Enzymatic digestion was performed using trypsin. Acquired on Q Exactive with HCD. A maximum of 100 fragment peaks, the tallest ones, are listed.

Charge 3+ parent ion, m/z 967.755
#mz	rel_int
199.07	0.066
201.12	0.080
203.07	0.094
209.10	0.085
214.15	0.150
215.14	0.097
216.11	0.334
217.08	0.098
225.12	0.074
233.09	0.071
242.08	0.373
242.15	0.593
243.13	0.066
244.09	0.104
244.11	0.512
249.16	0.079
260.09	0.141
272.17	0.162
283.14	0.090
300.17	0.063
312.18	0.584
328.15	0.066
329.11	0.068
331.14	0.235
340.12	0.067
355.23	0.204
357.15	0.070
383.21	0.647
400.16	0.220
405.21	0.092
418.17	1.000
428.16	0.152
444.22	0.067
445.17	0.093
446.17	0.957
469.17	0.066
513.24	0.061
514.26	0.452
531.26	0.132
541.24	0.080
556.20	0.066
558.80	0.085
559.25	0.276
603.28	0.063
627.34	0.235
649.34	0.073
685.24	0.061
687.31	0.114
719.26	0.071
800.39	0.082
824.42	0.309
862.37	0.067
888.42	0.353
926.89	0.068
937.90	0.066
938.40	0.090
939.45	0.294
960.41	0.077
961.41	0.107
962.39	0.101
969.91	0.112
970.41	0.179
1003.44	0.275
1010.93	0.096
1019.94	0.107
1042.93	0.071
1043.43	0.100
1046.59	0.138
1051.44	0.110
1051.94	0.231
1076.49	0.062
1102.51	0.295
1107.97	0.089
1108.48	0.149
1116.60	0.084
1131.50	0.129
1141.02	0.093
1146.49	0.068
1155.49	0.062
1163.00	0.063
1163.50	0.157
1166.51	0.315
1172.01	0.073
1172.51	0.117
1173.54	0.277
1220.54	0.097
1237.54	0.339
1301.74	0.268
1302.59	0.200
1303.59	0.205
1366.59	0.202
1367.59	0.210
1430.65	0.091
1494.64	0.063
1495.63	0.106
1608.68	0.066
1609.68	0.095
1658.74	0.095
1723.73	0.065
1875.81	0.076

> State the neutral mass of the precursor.
Result 2900.243 Da; calc: (m/z − 1.00728) × 3.

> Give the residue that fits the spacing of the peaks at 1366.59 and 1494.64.
Here the gap is 128.05, a match for glutamine (Q) with its residue mass of 128.06.

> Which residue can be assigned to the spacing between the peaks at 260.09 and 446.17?
The step is 186.08; tryptophan (W) has residue mass 186.08 and matches it.

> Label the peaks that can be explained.
- b2, 203.07
- b3-H2O, 242.08
- b3, 260.09
- y2, 312.18
- int SGW, 331.14
- int IQL, 355.23
- int NNQ, 357.15
- y3, 383.21
- int QLY, 405.21
- a4, 418.17
- b4-H2O, 428.16
- int SGWI, 444.22
- int SENN, 445.17
- b4, 446.17
- y4, 514.26
- a5, 531.26
- b5-H2O, 541.24
- b5, 559.25
- y5, 627.34
- b6, 687.31
- b7, 800.39
- y7-CH4SO, 824.42
- y7, 888.42
- y16-CH4SO++, 937.90
- y16-CH4SO++ isotope, 938.40
- y8-CH4SO, 939.45
- y16++, 969.91
- y16++ isotope, 970.41
- y8, 1003.44
- y17-NH3++, 1042.93
- y17-NH3++ isotope, 1043.43
- y17++, 1051.44
- y17++ isotope, 1051.94
- y9-CH4SO, 1102.51
- y18++, 1107.97
- y18++ isotope, 1108.48
- y19-H2O++, 1163.00
- y19-NH3++, 1163.50
- y9, 1166.51
- y19++, 1172.01
- y19++ isotope, 1172.51
- y10-CH4SO, 1173.54
- y10, 1237.54
- y11-CH4SO, 1302.59
- y11-CH4SO isotope, 1303.59
- y11, 1366.59
- y11 isotope, 1367.59
- y12-CH4SO, 1430.65
- y12, 1494.64
- y12 isotope, 1495.63
- y13, 1608.68
- y13 isotope, 1609.68
- y14-CH4SO, 1658.74

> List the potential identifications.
{"DSGWIQLYSENNQEAYDNM[+15.9949]LMAHR": "almost certain, 99%"}

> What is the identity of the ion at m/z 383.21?
m/z: 383.21 | Ion: y3 | Description: the last 3 residues (AHR), charge 1+

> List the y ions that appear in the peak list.
y2, y3, y4, y5, y7, y8, y9, y10, y11, y12, y13, y16, y17, y18 and y19.

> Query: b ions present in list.
b2, b3, b4, b5, b6 and b7.